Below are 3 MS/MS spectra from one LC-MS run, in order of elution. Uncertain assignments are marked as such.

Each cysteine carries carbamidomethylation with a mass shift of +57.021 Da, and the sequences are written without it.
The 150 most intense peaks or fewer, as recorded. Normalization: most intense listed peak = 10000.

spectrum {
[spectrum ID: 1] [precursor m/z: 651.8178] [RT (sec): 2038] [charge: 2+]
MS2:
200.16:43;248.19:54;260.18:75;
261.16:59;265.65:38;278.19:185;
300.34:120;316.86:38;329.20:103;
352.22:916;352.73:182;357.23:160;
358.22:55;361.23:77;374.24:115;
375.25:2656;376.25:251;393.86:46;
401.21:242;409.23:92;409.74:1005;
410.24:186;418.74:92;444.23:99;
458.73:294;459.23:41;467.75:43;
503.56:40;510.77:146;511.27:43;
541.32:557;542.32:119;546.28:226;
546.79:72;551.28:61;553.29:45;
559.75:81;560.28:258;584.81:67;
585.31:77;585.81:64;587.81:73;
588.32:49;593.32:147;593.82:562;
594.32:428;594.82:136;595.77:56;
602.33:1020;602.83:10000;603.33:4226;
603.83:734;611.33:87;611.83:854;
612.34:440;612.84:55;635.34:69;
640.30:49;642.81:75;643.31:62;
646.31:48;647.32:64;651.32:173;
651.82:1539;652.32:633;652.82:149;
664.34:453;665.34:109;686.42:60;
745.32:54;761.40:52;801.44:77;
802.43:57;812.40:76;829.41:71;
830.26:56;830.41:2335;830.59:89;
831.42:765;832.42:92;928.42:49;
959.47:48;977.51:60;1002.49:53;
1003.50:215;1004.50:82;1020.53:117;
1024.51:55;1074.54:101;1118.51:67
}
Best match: LASDDR[+6.0201]PS[+79.9663]PPR[+6.0201]
Chance of being right: 0.99
Fragment ions:
| m/z | ion |
|---|---|
| 602.83 | p-H3PO4²⁺ |
| 603.33 | p-H3PO4²⁺ M+1 |
| 375.25 | y_3 |
| 830.41 | b_8-H3PO4 |
| 651.82 | p²⁺ |
| 409.74 | y_7-H3PO4²⁺ |
| 352.22 | y_6-H3PO4²⁺ |
| 831.42 | b_8-H3PO4 M+1 |
| 603.83 | p-H3PO4²⁺ M+2 |
| 652.32 | p²⁺ M+1 |
| 541.32 | y_5-H3PO4 |
| 664.34 | b_6 |
| 458.73 | y_7²⁺ |
| 376.25 | y_3 M+1 |
| 401.21 | y_6²⁺ |
| 546.28 | y_10-H3PO4²⁺ |
| 410.24 | y_7-H3PO4²⁺ M+1 |
| 278.19 | y_2 |
| 352.73 | y_6-H3PO4²⁺ M+1 |
| 357.23 | y_3-H2O |
| 652.82 | p²⁺ M+2 |
| 510.77 | y_9-H3PO4²⁺ |
| 542.32 | y_5-H3PO4 M+1 |
| 1020.53 | y_9-H3PO4 |
| 665.34 | b_6 M+1 |
| 832.42 | b_8-H3PO4 M+2 |
| 559.75 | y_9²⁺ |
| 260.18 | y_2-H2O |
| 642.81 | p-H2O²⁺ |
| 546.79 | y_10-H3PO4²⁺ M+1 |
| 1118.51 | y_9 |
| 647.32 | b_6-NH3 |
| 643.31 | p-NH3²⁺ |
| 261.16 | y_2-NH3 |
| 1024.51 | b_10-H3PO4 |
| 358.22 | y_3-NH3 |
| 761.40 | b_7 |
| 511.27 | y_9-H3PO4²⁺ M+1 |
| 459.23 | y_7²⁺ M+1 |

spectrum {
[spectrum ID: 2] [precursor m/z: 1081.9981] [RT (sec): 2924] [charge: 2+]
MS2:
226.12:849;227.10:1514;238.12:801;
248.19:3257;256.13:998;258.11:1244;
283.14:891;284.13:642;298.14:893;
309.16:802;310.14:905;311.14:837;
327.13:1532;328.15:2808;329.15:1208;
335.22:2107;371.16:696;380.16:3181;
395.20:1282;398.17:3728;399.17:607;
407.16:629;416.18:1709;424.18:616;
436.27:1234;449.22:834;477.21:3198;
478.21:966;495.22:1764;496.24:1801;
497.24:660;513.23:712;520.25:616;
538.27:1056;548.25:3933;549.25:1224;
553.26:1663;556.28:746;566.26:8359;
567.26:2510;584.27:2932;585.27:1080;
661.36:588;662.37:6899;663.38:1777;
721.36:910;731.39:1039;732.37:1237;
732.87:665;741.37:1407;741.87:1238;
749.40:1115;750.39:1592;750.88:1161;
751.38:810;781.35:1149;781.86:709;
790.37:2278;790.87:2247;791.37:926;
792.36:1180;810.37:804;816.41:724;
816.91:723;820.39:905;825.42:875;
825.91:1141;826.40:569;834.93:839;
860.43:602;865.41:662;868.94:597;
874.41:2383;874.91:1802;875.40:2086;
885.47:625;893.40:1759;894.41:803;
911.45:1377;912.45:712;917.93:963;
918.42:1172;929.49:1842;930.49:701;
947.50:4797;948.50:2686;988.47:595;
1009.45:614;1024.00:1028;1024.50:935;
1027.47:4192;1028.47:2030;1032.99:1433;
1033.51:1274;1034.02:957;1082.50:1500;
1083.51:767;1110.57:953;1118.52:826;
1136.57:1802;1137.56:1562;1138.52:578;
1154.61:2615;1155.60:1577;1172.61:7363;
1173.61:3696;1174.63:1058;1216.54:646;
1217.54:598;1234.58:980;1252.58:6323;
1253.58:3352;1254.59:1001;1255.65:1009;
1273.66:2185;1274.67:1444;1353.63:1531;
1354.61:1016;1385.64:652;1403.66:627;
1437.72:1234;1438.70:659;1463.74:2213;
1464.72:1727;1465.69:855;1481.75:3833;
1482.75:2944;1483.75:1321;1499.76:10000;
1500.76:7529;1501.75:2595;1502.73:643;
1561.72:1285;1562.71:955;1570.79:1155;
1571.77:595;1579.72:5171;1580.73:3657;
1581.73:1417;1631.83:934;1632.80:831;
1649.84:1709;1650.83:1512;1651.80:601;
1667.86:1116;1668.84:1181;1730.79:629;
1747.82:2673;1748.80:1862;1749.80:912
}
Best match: EGAASPAPETPQPTS[+79.9663]PETSPK[+4.0251]
Chance of being right: 0.75
Runners-up: EGAASPAPETPQPT[+79.9663]SPETSPK[+4.0251], 0.20
Fragment ions under the best match:
| m/z | ion |
|---|---|
| 566.26 | b_7-H2O |
| 662.37 | y_6 |
| 1252.58 | y_11 |
| 1579.72 | y_14 |
| 1027.47 | y_9 |
| 1481.75 | y_14-H3PO4 |
| 398.17 | b_5-H2O |
| 1580.73 | y_14 M+1 |
| 1253.58 | y_11 M+1 |
| 248.19 | y_2 |
| 1482.75 | y_14-H3PO4 M+1 |
| 584.27 | b_7 |
| 328.15 | int PET |
| 1747.82 | y_16 |
| 1154.61 | y_11-H3PO4 |
| 567.26 | b_7-H2O M+1 |
| 874.41 | y_16²⁺ |
| 790.37 | y_14²⁺ |
| 790.87 | y_14²⁺ M+1 |
| 335.22 | y_3 |
| 1028.47 | y_9 M+1 |
| 1748.80 | y_16 M+1 |
| 929.49 | y_9-H3PO4 |
| 874.91 | y_16²⁺ M+1 |
| 496.24 | int PAPET |
| 663.38 | y_6 M+1 |
| 495.22 | b_6-H2O |
| 893.40 | b_10-H2O |
| 416.18 | b_5 |
| 1649.84 | y_16-H3PO4 |
| 553.26 | int PETPQ |
| 1155.60 | y_11-H3PO4 M+1 |
| 1353.63 | y_12 |
| 227.10 | int PE |
| 1650.83 | y_16-H3PO4 M+1 |
| 1581.73 | y_14 M+2 |
| 741.37 | y_14-H3PO4²⁺ |
| 1483.75 | y_14-H3PO4 M+2 |
| 1561.72 | y_14-H2O |
| 395.20 | int PAPE |
| 258.11 | b_3 |
| 741.87 | y_14-H3PO4²⁺ M+1 |
| 436.27 | y_4 |
| 329.15 | b_4 |
| 792.36 | b_9-H2O |
| 918.42 | y_17²⁺ M+1 |
| 781.35 | y_14-H2O²⁺ |
| 585.27 | b_7 M+1 |
| 731.39 | y_7-H3PO4 |
| 1255.65 | y_12-H3PO4 |
| 1254.59 | y_11 M+2 |
| 256.13 | int ASP |
| 1234.58 | y_11-H2O |
| 917.93 | y_17²⁺ |
| 1562.71 | y_14-H2O M+1 |
| 791.37 | y_14²⁺ M+2 |
| 1749.80 | y_16 M+2 |
| 310.14 | int PET-H2O |
| 298.14 | int APE |
| 825.42 | y_16-H3PO4²⁺ |
| 226.12 | int PQ |
| 311.14 | b_4-H2O |
| 1118.52 | b_12-H2O |
| 810.37 | b_9 |
| 894.41 | b_10-H2O M+1 |
| 238.12 | int ASP-H2O |
| 556.28 | a_7 |
| 513.23 | b_6 |
| 865.41 | y_16-H2O²⁺ |
| 497.24 | int PAPET M+1 |
| 1216.54 | b_13-NH3 |
| 1730.79 | b_18-H3PO4 |
| 1403.66 | b_15-H3PO4 |
| 1009.45 | y_9-H2O |
| 1217.54 | b_13-NH3 M+1 |
| 868.94 | y_17-H3PO4²⁺ |

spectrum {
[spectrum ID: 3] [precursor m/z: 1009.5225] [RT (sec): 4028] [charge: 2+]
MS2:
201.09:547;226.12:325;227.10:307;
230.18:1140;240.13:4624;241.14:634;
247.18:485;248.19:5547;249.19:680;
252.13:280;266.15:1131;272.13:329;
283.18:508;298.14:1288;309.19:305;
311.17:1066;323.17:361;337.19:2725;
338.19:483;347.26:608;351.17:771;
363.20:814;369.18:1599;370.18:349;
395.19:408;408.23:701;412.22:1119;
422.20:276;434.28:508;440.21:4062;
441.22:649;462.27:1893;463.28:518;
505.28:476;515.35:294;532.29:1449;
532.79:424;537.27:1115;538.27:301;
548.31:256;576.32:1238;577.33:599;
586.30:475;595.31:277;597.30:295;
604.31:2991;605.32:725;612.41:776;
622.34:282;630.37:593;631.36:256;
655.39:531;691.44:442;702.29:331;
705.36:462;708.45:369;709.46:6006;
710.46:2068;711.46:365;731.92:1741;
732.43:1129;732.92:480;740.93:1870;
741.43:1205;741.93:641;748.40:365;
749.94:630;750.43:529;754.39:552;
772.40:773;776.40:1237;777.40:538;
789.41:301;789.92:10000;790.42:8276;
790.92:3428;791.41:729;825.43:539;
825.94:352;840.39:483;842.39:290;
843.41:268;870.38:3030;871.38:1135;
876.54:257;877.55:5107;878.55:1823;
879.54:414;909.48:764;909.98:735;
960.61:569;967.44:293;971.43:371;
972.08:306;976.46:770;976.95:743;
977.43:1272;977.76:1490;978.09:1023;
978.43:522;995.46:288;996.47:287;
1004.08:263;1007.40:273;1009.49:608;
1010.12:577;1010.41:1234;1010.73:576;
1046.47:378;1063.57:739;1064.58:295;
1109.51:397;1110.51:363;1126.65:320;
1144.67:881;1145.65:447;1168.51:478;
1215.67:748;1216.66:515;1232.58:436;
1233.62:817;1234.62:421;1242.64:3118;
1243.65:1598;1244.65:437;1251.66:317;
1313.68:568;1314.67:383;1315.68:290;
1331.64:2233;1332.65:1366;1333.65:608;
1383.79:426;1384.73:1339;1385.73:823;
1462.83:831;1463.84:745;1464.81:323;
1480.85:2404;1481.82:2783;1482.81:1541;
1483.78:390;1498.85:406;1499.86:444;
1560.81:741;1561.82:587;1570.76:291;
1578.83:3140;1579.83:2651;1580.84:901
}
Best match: AEPAAPPAAPST[+79.9663]PAPPPAVPK[+4.0251]
Chance of being right: 0.60
Runners-up: AEPAAPPAAPS[+79.9663]TPAPPPAVPK[+4.0251], 0.40
Fragment ions under the best match:
| m/z | ion |
|---|---|
| 789.92 | y_16²⁺ |
| 790.42 | y_16²⁺ M+1 |
| 709.46 | y_7 |
| 248.19 | y_2 |
| 877.55 | y_9 |
| 240.13 | int PAA |
| 440.21 | b_5 |
| 790.92 | y_16²⁺ M+2 |
| 1578.83 | y_16 |
| 1242.64 | y_12 |
| 337.19 | int PAAP |
| 1579.83 | y_16 M+1 |
| 1480.85 | y_16-H3PO4 |
| 710.46 | y_7 M+1 |
| 462.27 | int PPPAV |
| 740.93 | y_16-H3PO4²⁺ |
| 878.55 | y_9 M+1 |
| 369.18 | b_4 |
| 1243.65 | y_12 M+1 |
| 298.14 | b_3 |
| 776.40 | b_9 |
| 741.43 | y_16-H3PO4²⁺ M+1 |
| 230.18 | y_2-H2O |
| 266.15 | int APP |
| 412.22 | a_5 |
| 537.27 | b_6 |
| 1580.84 | y_16 M+2 |
| 1144.67 | y_12-H3PO4 |
| 363.20 | int PAPP |
| 612.41 | y_6 |
| 351.17 | b_4-H2O |
| 909.48 | y_19²⁺ |
| 1560.81 | y_16-H2O |
| 909.98 | y_19²⁺ M+1 |
| 791.41 | y_16²⁺ M+3 |
| 249.19 | y_2 M+1 |
| 441.22 | b_5 M+1 |
| 741.93 | y_16-H3PO4²⁺ M+2 |
| 241.14 | int PAA M+1 |
| 347.26 | y_3 |
| 1561.82 | y_16-H2O M+1 |
| 1313.68 | y_13 |
| 201.09 | b_2 |
| 825.43 | y_17²⁺ |
| 777.40 | b_9 M+1 |
| 463.28 | int PPPAV M+1 |
| 338.19 | int PAAP M+1 |
| 505.28 | int PAAPPA |
| 705.36 | b_8 |
| 1244.65 | y_12 M+2 |
| 1383.79 | y_15-H3PO4 |
| 711.46 | y_7 M+2 |
| 748.40 | a_9 |
| 370.18 | b_4 M+1 |
| 227.10 | int EP |
| 538.27 | b_6 M+1 |
| 515.35 | y_5 |
| 422.20 | b_5-H2O |

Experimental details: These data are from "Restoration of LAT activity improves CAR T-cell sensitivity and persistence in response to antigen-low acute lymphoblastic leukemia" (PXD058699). The biological material was derived from Homo sapiens. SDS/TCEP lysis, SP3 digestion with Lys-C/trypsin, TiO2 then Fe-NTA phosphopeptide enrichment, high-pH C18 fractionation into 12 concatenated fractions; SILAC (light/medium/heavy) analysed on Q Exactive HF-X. Experimental condition: strain: Jurkat (CD22BBz CAR clone) co-incubated with NALM6; material: cells; time: 15 min co-incubation; extract: phosphopeptides (TiO2 and Fe-NTA enrichment); fraction: high pH fraction 11. The protease used was trypsin. Spectra were acquired by HCD fragmentation; the instrument was Q Exactive HF-X.